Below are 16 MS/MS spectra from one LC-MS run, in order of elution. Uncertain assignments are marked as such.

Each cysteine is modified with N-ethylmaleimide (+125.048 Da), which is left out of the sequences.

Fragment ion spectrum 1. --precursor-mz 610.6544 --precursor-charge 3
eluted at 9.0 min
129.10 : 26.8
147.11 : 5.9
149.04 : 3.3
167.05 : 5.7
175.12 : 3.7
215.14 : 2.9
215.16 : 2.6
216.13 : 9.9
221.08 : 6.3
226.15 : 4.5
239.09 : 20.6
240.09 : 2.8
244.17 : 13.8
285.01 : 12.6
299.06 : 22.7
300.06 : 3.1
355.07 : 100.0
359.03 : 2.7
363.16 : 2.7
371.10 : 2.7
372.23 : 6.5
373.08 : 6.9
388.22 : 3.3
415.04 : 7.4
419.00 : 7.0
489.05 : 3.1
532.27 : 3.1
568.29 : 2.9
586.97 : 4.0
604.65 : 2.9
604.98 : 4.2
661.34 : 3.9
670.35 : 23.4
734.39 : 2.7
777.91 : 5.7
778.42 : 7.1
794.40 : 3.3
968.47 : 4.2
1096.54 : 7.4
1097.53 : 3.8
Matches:
1. AGFSKPEASRPSKN(+0.98)GAPK (80%)
What each peak is:
m/z 129.10: y1-H2O
m/z 147.11: y1
m/z 226.15: y2-H2O
m/z 244.17: y2
m/z 363.16: b4
m/z 372.23: y4
m/z 586.97: y17³⁺
m/z 604.65: parent-H2O³⁺
m/z 604.98: parent-NH3³⁺
m/z 661.34: y13-H2O²⁺
m/z 670.35: y13²⁺
m/z 734.39: y14²⁺
m/z 777.91: y15²⁺
m/z 778.42: y15²⁺+i

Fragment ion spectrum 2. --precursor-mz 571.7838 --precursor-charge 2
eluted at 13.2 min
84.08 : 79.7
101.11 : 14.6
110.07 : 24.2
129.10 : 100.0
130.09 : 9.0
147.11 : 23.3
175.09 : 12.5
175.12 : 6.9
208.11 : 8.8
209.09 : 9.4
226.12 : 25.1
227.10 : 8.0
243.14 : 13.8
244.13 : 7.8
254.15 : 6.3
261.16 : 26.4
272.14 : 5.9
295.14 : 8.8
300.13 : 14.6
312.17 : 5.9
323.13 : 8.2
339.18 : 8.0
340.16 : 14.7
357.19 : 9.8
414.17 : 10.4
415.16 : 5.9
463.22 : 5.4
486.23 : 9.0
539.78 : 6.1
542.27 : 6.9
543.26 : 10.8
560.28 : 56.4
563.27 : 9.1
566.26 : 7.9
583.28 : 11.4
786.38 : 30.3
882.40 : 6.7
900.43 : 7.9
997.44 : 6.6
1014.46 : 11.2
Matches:
1. KNNPEPW(+15.99)NK (75%)
What each peak is:
m/z 84.08: immonium K-NH3
m/z 101.11: a1
m/z 129.10: y1-H2O
m/z 130.09: y1-NH3
m/z 147.11: y1
m/z 209.09: internal PE-H2O
m/z 226.12: b2-NH3
m/z 227.10: internal PE
m/z 243.14: b2
m/z 244.13: y2-NH3
m/z 261.16: y2
m/z 272.14: internal PW(+15.99)-CO
m/z 300.13: internal PW(+15.99)
m/z 339.18: b3-H2O
m/z 340.16: b3-NH3
m/z 357.19: b3
m/z 414.17: internal PW(+15.99)N
m/z 542.27: y4-H2O
m/z 543.26: y4-NH3
m/z 560.28: y4
m/z 563.27: parent-NH3²⁺
m/z 566.26: b5-NH3
m/z 583.28: b5
m/z 786.38: y6
m/z 882.40: b7
m/z 997.44: y8-NH3
m/z 1014.46: y8

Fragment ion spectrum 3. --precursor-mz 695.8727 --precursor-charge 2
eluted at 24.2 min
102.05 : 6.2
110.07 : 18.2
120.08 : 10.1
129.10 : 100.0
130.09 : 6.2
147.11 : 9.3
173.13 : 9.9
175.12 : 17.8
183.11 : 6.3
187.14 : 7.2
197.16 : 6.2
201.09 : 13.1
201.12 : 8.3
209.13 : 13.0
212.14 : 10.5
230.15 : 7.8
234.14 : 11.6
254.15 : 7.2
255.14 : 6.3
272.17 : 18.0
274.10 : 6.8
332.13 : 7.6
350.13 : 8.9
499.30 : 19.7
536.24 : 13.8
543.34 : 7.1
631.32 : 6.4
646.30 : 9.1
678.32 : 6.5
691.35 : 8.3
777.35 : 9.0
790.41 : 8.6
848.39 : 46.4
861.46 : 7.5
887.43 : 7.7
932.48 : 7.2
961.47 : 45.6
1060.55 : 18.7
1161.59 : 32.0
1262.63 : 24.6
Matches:
1. KTTVLAM(+31.99)DQVPR (85%)
Mass error: +1.6 ppm; From protein: proton-translocating NAD(P)(+) transhydrogenase (Nnt, A0A8I6A0P0)
What each peak is:
m/z 173.13: internal TV-CO
m/z 175.12: y1
m/z 183.11: internal TV-H2O
m/z 201.12: internal TV
m/z 212.14: b2-H2O
m/z 230.15: b2
m/z 255.14: y2-NH3
m/z 272.17: y2
m/z 499.30: y4
m/z 543.34: b5
m/z 777.35: y6
m/z 848.39: y7
m/z 961.47: y8
m/z 1060.55: y9
m/z 1161.59: y10
m/z 1262.63: y11

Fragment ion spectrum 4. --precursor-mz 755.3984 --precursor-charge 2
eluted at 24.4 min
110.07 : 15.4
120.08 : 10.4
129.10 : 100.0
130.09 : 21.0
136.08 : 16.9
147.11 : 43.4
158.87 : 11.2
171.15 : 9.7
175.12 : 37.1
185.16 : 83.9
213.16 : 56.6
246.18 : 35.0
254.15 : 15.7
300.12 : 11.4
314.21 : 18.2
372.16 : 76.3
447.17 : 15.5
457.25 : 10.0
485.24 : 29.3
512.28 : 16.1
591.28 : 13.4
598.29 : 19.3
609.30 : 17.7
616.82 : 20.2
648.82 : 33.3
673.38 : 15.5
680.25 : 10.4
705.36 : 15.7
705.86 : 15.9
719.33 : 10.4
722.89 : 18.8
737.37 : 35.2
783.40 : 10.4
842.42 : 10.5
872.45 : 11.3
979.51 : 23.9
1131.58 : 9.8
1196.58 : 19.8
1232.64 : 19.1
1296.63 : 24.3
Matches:
1. VLTSEEIKM(+15.99)SEVK isolated at M+1 (99%)
From protein: Titin (Ttn, A0A8I5ZUN3)
What each peak is:
m/z 129.10: y1-H2O
m/z 130.09: y1-NH3
m/z 147.11: y1
m/z 185.16: a2
m/z 213.16: b2
m/z 246.18: y2
m/z 314.21: b3
m/z 447.17: internal TSEE
m/z 591.28: y5-H2O
m/z 598.29: y10²⁺
m/z 616.82: y11-CH4SO²⁺
m/z 648.82: y11²⁺
m/z 705.36: y12²⁺
m/z 705.86: y12²⁺+i
m/z 722.89: parent-CH4SO²⁺
m/z 979.51: y8
m/z 1131.58: y10-CH4SO
m/z 1296.63: y11

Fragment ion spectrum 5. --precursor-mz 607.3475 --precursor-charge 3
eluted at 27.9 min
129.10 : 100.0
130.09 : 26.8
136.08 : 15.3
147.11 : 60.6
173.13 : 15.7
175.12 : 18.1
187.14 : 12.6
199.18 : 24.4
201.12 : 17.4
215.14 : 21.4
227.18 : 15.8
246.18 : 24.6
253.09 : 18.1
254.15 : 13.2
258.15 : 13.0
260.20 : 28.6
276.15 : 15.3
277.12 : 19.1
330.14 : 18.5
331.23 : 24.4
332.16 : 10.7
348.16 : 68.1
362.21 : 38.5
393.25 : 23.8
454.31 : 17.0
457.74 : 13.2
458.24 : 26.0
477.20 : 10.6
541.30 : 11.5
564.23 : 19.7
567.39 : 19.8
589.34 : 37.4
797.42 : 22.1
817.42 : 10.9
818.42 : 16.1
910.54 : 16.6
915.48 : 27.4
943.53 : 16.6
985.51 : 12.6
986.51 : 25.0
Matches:
1. VVHDPSKLPPREGFLK isolated at M+1 (60%)
What each peak is:
m/z 129.10: y1-H2O
m/z 130.09: y1-NH3
m/z 147.11: y1
m/z 260.20: y2
m/z 943.53: y8

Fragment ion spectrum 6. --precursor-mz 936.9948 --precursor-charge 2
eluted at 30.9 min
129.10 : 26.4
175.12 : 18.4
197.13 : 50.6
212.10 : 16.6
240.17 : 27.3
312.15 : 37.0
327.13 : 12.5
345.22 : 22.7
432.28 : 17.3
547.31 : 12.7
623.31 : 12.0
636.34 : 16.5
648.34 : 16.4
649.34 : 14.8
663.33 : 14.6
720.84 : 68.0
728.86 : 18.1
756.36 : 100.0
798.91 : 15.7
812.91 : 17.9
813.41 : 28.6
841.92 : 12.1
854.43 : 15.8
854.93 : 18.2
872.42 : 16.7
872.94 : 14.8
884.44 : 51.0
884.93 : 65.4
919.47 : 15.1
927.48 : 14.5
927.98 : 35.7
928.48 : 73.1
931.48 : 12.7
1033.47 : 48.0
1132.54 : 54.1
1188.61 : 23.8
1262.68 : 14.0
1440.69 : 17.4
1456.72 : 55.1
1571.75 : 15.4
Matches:
1. RLSQYPSENLHDAITK isolated at M+1 (80%)
What each peak is:
m/z 129.10: y1-H2O
m/z 432.28: y4
m/z 547.31: y5
m/z 648.34: b5
m/z 663.33: b11²⁺
m/z 720.84: b12²⁺
m/z 756.36: b13²⁺
m/z 812.91: b14²⁺
m/z 813.41: b14²⁺+i
m/z 854.43: b15-H2O²⁺
m/z 854.93: b15-NH3²⁺
m/z 927.48: parent-H2O²⁺
m/z 927.98: parent-NH3²⁺
m/z 928.48: parent-NH3²⁺+i
m/z 1188.61: b10
m/z 1440.69: b12

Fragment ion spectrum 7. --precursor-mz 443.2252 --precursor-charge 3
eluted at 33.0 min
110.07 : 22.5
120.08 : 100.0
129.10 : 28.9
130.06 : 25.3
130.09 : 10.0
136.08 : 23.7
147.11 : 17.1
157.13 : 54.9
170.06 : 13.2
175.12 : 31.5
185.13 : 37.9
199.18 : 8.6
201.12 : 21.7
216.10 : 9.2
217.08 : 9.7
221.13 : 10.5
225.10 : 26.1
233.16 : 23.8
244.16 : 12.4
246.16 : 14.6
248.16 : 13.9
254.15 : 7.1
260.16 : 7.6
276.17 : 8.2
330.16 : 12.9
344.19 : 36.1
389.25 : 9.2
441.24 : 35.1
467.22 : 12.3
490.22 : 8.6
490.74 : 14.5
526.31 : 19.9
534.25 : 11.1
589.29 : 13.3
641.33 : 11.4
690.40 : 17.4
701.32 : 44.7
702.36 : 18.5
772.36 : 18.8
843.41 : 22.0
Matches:
1. FLSHW(+15.99)DHITR (90%)
Mass error: +5.2 ppm; From protein: Enoyl-CoA hydratase, mitochondrial (Echs1, P14604)
What each peak is:
m/z 110.07: immonium H
m/z 120.08: immonium F
m/z 175.12: y1
m/z 233.16: a2
m/z 276.17: y2
m/z 389.25: y3
m/z 467.22: internal DHIT
m/z 490.74: y7²⁺
m/z 526.31: y4
m/z 534.25: y8²⁺
m/z 641.33: y5
m/z 843.41: y6

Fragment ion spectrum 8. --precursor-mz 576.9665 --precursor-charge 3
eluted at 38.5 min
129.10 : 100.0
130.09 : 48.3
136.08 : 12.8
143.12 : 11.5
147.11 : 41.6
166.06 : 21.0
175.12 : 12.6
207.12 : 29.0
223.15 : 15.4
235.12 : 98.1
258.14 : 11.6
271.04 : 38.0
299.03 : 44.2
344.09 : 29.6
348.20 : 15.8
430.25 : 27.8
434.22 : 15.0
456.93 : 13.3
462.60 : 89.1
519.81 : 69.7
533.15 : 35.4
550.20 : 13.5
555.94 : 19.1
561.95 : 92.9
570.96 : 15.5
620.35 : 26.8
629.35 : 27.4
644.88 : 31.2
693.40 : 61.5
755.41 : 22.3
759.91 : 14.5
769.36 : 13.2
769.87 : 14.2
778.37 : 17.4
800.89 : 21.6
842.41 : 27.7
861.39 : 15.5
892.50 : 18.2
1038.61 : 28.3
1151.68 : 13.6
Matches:
1. CDPHIGLLHR(+28.03)GTEK (85%)
Mass error: -0.0 ppm
What each peak is:
m/z 129.10: y1-H2O
m/z 130.09: y1-NH3
m/z 147.11: y1
m/z 258.14: y2-H2O
m/z 344.09: b2
m/z 348.20: internal PHI
m/z 430.25: y11³⁺
m/z 434.22: y4
m/z 462.60: y12³⁺
m/z 519.81: y9²⁺
m/z 570.96: parent-H2O³⁺
m/z 644.88: y11²⁺
m/z 693.40: y12²⁺
m/z 755.41: y6
m/z 861.39: b7
m/z 1038.61: y9
m/z 1151.68: y10

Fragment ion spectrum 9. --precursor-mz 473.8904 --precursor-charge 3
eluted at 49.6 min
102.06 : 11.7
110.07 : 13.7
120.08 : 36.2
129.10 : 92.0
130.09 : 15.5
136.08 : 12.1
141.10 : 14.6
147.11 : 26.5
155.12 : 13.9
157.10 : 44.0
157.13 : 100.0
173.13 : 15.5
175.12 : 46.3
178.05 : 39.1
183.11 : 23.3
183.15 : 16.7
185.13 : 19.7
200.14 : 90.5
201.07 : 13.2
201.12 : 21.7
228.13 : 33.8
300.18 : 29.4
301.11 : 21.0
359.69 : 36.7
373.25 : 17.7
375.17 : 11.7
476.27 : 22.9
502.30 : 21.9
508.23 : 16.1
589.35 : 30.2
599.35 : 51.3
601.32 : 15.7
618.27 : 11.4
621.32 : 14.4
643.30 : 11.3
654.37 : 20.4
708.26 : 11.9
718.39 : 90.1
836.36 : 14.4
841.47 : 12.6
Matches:
1. AIADNVKDW(+31.99)CK (75%)
What each peak is:
m/z 129.10: y1-H2O
m/z 130.09: y1-NH3
m/z 147.11: y1
m/z 157.13: a2
m/z 185.13: b2
m/z 375.17: y2
m/z 618.27: y9²⁺
m/z 708.26: y4
m/z 836.36: y5

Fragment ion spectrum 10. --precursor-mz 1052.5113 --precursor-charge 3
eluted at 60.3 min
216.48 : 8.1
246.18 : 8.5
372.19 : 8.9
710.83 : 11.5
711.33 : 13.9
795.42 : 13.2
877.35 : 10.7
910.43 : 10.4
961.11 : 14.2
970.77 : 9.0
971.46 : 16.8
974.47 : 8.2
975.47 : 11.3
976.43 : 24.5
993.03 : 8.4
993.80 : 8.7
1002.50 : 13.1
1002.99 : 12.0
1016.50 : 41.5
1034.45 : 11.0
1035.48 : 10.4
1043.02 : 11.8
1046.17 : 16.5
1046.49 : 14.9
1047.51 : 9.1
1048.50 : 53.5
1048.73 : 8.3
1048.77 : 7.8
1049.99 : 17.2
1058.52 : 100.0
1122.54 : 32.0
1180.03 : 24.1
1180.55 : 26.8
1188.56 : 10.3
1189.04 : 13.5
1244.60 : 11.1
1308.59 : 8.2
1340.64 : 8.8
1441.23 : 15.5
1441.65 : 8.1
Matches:
1. LEAQTRPFDIRTECFVPDDKEEYVK isolated at M+2 (60%)
What each peak is:
m/z 246.18: y2
m/z 795.42: y6
m/z 1016.50: b16²⁺
m/z 1046.17: parent-NH3³⁺
m/z 1048.50: y16²⁺
m/z 1058.52: b9
m/z 1122.54: y9

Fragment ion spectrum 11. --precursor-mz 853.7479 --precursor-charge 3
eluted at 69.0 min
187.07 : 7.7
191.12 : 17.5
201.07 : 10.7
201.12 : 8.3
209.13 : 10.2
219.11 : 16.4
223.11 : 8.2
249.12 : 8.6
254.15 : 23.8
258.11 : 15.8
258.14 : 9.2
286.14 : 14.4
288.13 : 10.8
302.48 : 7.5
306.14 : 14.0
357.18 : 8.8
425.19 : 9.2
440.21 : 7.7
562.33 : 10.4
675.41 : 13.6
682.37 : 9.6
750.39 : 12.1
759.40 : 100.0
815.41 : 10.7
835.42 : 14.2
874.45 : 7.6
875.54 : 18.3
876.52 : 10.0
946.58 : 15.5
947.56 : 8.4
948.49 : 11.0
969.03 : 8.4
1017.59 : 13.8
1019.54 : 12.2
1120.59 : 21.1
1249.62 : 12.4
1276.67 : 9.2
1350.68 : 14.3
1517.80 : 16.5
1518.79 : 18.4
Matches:
1. FASYCLTEPGSGSDAASLLTSAKR isolated at M+2 (90%)
What each peak is:
m/z 187.07: internal DA
m/z 191.12: a2
m/z 201.12: internal SL
m/z 219.11: b2
m/z 258.11: internal DAA
m/z 288.13: b3-H2O
m/z 306.14: b3
m/z 562.33: y5
m/z 675.41: y6
m/z 682.37: y14²⁺
m/z 750.39: y16-H2O²⁺
m/z 759.40: y16²⁺
m/z 815.41: y17-NH3²⁺
m/z 874.45: y18²⁺
m/z 875.54: y8
m/z 946.58: y9
m/z 1017.59: y10
m/z 1276.67: y13
m/z 1517.80: y16
m/z 1518.79: y16+i

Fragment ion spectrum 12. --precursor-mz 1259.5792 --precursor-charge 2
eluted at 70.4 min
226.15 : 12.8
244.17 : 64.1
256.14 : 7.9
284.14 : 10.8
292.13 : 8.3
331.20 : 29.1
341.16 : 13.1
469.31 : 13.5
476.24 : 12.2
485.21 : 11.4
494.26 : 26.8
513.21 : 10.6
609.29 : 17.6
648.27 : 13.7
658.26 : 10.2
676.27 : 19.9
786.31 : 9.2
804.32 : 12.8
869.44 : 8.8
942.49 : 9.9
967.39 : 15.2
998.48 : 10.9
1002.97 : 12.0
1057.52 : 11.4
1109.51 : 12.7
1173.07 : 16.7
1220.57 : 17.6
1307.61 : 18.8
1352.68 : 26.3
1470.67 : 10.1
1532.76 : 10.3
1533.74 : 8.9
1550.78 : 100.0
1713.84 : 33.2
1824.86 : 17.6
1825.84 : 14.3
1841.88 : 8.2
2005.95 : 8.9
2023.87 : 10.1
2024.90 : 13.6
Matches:
1. GDGPWYQYPTPEKEFIDYSPK isolated at M+1 (90%)
From protein: NADH dehydrogenase [ubiquinone] 1 beta subcomplex subunit 5, mitochondrial (Ndufb5, D4A565)
What each peak is:
m/z 226.15: y2-H2O
m/z 244.17: y2
m/z 256.14: internal PW-CO
m/z 284.14: internal PW
m/z 292.13: internal YQ
m/z 331.20: y3
m/z 341.16: internal GPW
m/z 485.21: a5
m/z 494.26: y4
m/z 513.21: b5
m/z 609.29: y5
m/z 648.27: a6
m/z 658.26: b6-H2O
m/z 676.27: b6
m/z 786.31: b7-H2O
m/z 804.32: b7
m/z 869.44: y7
m/z 967.39: b8
m/z 998.48: y8
m/z 1002.97: y16²⁺
m/z 1173.07: y19²⁺
m/z 1352.68: y11
m/z 1532.76: y13-H2O
m/z 1533.74: y13-NH3
m/z 1550.78: y13
m/z 1713.84: y14
m/z 1824.86: y15-NH3
m/z 1841.88: y15
m/z 2023.87: b17

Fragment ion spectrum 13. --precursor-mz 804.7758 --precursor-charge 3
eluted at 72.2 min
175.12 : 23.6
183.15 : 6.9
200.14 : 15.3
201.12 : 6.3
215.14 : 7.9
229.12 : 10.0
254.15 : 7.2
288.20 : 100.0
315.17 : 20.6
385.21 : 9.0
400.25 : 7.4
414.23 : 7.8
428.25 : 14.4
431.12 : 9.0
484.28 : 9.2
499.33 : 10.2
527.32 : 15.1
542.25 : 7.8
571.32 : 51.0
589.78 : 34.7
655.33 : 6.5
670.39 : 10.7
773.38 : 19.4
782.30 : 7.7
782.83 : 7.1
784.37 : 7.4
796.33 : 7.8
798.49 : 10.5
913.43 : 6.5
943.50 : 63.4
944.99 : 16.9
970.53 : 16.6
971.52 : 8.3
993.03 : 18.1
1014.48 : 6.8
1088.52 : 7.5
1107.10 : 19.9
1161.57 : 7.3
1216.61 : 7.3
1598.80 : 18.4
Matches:
1. AKDIVPGDIVEIAVGDKVPADIR, carrying a sodium ion in place of a proton (+21.982 Da) at an undetermined site (40%)
What each peak is:
m/z 175.12: y1
m/z 200.14: b2
m/z 201.12: internal DI-CO
m/z 229.12: internal DI
m/z 254.15: internal VPG
m/z 288.20: y2
m/z 315.17: b3
m/z 385.21: internal GDIV
m/z 400.25: a4
m/z 428.25: b4
m/z 499.33: a5
m/z 527.32: b5
m/z 571.32: y5
m/z 670.39: y6
m/z 798.49: y7
m/z 943.50: y18²⁺
m/z 970.53: y9
m/z 993.03: y19²⁺
m/z 1107.10: y21²⁺

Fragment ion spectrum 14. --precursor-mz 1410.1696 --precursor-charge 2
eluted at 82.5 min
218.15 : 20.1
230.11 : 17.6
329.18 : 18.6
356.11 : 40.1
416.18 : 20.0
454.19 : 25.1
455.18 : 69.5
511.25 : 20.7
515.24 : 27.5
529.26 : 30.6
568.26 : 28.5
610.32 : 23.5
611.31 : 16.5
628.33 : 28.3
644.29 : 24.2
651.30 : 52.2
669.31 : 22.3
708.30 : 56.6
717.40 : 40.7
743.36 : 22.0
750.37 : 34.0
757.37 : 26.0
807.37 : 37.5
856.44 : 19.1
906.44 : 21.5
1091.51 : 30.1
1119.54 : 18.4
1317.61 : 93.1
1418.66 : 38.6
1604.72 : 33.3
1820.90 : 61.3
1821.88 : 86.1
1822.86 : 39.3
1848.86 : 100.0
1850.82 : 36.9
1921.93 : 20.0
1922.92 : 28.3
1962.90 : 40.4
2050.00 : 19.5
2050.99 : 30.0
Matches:
1. IDATQVEVNPFGETPEGQVVCFDAK isolated at M+1 (99%)
From protein: Succinate--CoA ligase [GDP-forming] subunit beta, mitochondrial (Suclg2, A0A8I6AHY6)
What each peak is:
m/z 218.15: y2
m/z 230.11: internal TQ
m/z 329.18: internal TQV
m/z 416.18: internal DATQ
m/z 511.25: b5-H2O
m/z 529.26: b5
m/z 610.32: b6-H2O
m/z 628.33: b6
m/z 708.30: y5
m/z 757.37: b7
m/z 807.37: y6
m/z 856.44: b8
m/z 906.44: y7
m/z 1091.51: y9
m/z 1317.61: y11
m/z 1418.66: y12
m/z 1604.72: y14
m/z 1848.86: y16
m/z 1962.90: y17

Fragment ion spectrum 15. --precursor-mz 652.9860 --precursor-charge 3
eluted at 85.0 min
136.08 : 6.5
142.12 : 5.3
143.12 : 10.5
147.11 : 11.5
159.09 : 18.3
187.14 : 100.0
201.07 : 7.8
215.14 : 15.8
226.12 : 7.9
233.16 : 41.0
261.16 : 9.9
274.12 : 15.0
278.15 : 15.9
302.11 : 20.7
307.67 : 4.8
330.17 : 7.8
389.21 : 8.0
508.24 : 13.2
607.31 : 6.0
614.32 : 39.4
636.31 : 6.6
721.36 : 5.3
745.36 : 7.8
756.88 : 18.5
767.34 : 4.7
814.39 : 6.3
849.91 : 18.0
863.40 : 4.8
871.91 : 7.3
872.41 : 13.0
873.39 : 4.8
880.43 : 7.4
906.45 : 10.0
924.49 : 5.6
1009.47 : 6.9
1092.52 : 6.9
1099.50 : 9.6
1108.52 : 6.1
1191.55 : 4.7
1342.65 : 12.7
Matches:
1. TIDWVSFVEIMPQNQK with a sodium ion in place of a proton (+21.982 Da); the site is not settled (90%)
What each peak is:
m/z 147.11: y1
m/z 159.09: immonium W
m/z 187.14: a2
m/z 215.14: b2
m/z 226.12: internal PQ
m/z 274.12: internal DW-CO
m/z 302.11: internal DW
m/z 307.67: y5²⁺
m/z 330.17: b3
m/z 389.21: y3
m/z 614.32: y5
m/z 721.36: y12²⁺
m/z 745.36: y6
m/z 814.39: y13²⁺
m/z 863.40: y14-NH3²⁺
m/z 871.91: y14²⁺
m/z 872.41: y14²⁺+i
m/z 1009.47: y8
m/z 1099.50: b9
m/z 1342.65: y11

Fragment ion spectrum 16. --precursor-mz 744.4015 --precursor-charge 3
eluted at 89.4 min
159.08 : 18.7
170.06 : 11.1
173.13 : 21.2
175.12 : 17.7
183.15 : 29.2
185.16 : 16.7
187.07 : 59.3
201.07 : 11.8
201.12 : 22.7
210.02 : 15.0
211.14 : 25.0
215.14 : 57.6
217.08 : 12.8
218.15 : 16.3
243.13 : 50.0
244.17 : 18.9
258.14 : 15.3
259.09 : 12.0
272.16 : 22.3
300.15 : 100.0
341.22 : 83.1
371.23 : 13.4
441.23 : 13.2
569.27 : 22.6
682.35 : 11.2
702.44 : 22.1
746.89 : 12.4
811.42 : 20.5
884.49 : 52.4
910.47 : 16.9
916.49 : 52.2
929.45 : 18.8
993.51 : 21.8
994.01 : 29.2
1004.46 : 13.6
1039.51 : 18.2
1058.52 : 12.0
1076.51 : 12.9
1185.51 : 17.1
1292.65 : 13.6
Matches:
1. GELVPLETVLDM(+15.99)LRDAMLAK isolated at M+1 (70%)
2. GELVPLETVLDMLRDAM(+15.99)LAK isolated at M+1 (15%)
The site of the modification is ambiguous.
What each peak is for the first candidate:
m/z 159.08: a2
m/z 187.07: b2
m/z 201.12: y2-NH3
m/z 218.15: y2
m/z 272.16: a3
m/z 300.15: b3
m/z 441.23: internal PLET
m/z 746.89: y13²⁺
m/z 811.42: y14²⁺
m/z 884.49: y16-CH4SO²⁺
m/z 916.49: y16²⁺

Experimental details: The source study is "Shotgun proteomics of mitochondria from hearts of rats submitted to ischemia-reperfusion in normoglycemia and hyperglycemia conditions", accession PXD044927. The biological material was derived from Rattus norvegicus. Sample conditions: material: cardiac mitochondria; treatment: ex vivo ischemia-reperfusion; medium: hyperglycemic Krebs-Henseleit buffer. The enzyme used for digestion was trypsin. The spectra were recorded on Q Exactive HF.